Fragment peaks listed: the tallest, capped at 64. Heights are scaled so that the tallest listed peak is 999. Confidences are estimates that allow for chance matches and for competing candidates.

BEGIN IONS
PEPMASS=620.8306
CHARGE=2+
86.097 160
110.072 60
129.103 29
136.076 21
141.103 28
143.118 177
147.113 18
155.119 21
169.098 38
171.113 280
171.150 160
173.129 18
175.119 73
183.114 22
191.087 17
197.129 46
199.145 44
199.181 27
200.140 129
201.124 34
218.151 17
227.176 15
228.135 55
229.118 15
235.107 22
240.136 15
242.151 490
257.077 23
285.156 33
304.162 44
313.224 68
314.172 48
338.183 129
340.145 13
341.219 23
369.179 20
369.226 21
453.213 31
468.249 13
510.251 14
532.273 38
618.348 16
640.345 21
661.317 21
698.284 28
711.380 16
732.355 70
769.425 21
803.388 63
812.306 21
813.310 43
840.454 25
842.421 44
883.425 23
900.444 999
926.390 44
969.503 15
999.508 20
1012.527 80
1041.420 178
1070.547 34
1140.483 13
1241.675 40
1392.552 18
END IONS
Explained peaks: L/I immonium 86.097, int PA-28 141.103, a2 143.118, int PA 169.098, b2 171.113, y1 175.119, int VP 197.129, int EV-28 201.124, int EV 229.118, int PAA 240.136, b3 242.151, y2 304.162, a4 313.224, b4 341.219, int PAAE 369.179, int PAAEV 468.249, y4 532.273, y5 661.317, y6 732.355, y7 803.388, y8-17 883.425, y8 900.444, y9 999.508, y10 1070.547
Proposed peptide: GIAVPAAEVEER (confident)
Chemical formula: C53H89N15O19
Theoretical neutral mass: 1239.6459 Da
Error: +0.6 ppm
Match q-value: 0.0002

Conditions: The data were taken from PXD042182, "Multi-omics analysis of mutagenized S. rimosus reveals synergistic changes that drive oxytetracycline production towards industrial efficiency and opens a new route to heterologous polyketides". This one is from Streptomyces rimosus subsp. rimosus. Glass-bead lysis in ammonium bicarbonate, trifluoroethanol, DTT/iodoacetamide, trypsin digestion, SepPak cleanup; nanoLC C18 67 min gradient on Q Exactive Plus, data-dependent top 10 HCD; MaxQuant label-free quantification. Recorded for this sample: material: cells. Peptides were generated by digestion with trypsin. Processing: isotope clusters collapsed and converted to charge 1; other peaks left as measured.